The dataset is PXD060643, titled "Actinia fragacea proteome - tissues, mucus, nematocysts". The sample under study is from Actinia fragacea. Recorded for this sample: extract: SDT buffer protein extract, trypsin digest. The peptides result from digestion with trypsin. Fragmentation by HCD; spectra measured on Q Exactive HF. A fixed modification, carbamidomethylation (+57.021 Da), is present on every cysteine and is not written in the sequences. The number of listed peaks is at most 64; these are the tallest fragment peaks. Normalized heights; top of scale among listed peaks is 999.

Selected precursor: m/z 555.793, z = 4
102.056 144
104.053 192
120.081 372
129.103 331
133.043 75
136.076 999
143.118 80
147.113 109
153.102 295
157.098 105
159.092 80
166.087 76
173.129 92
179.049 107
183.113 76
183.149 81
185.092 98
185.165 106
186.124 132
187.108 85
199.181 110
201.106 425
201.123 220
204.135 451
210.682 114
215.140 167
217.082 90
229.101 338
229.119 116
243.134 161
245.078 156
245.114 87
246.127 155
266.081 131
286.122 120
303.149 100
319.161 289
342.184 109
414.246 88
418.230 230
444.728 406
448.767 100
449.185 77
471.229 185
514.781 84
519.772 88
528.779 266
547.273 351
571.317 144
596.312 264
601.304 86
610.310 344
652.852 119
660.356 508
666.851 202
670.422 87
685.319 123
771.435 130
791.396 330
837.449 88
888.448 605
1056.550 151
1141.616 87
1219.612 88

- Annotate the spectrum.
    102.056 imm. E
  104.053 imm. M
  129.103 b_2++
  136.076 imm. Y
  147.113 y_1+
  157.098 internal SP-CO
  173.129 internal LS-CO
  183.113 internal LS-H2O
  185.092 internal SP
  186.124 y_2-H2O+
  187.108 y_2-NH3+
  201.106 y_4-NH3++
  201.123 internal LS
  204.135 y_2+
  215.140 internal LE-CO
  229.101 internal PM
  229.119 internal EV
  243.134 internal LE
  286.122 internal PMG
  319.161 y_3+
  342.184 internal LPM
  418.230 y_4+
  444.728 y_8++
  449.185 internal PMGY
  471.229 internal PMLE
  519.772 b_10-H2O++
  528.779 b_10++
  547.273 y_5+
  571.317 b_5+
  601.304 b_11-H2O++
  610.310 b_11++
  660.356 y_6+
  666.851 b_12++
  685.319 internal PMLEVD
  771.435 b_7+
  791.396 y_7+
  837.449 b_15++
  888.448 y_8+
  1056.550 b_10+
  1219.612 b_11+

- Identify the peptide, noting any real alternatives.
  KKQEGLSPMGYLPMLEVDGK
P(correct): 99%

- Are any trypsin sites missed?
  2: after K1 and K2.

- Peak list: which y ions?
  y1, y2, y3, y4, y5, y6, y7 and y8.